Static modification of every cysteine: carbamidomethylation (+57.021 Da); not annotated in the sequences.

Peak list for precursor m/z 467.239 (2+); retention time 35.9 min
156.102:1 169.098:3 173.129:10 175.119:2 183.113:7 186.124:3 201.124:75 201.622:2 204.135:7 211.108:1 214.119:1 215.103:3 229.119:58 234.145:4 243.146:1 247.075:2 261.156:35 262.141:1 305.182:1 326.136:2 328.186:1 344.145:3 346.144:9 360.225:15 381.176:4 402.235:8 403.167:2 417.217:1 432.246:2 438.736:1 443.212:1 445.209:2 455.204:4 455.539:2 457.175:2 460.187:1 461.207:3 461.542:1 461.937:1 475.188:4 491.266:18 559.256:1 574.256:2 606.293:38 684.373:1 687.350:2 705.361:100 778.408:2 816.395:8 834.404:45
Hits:
  VEVDMVGGK (0.99)
Modifications: none
Formula: C39H68N10O14S
Bond coverage: 7 of 8
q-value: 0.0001
Source protein: Saccharopine dehydrogenase NADP binding domain-containing protein (CHLRE_16g666050v5, A8JF72)
Organism: Chlamydomonas reinhardtii
Measured neutral mass: 932.463 Da
Peak annotations: [(186.124, "y2-18"), (201.124, "a2"), (204.135, "y2"), (211.108, "b2-18"), (214.119, "int(VGG)"), (215.103, "int(VD)"), (229.119, "b2"), (243.146, "y3-18"), (247.075, "int(DM)"), (261.156, "y3"), (326.136, "int(EVD-18)"), (328.186, "b3"), (344.145, "int(EVD)"), (346.144, "int(VDM)"), (360.225, "y4"), (403.167, "int(DMVG)"), (443.212, "b4"), (475.188, "int(EVDM)"), (491.266, "y5"), (574.256, "b5"), (606.293, "y6"), (687.350, "y7-18"), (705.361, "y7"), (816.395, "y8-18"), (834.404, "y8")]

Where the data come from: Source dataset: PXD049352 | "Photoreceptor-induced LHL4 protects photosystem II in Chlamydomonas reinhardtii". This sample is of Chlamydomonas reinhardtii origin. Proteolytic enzyme: trypsin. Run on Orbitrap Exploris 480.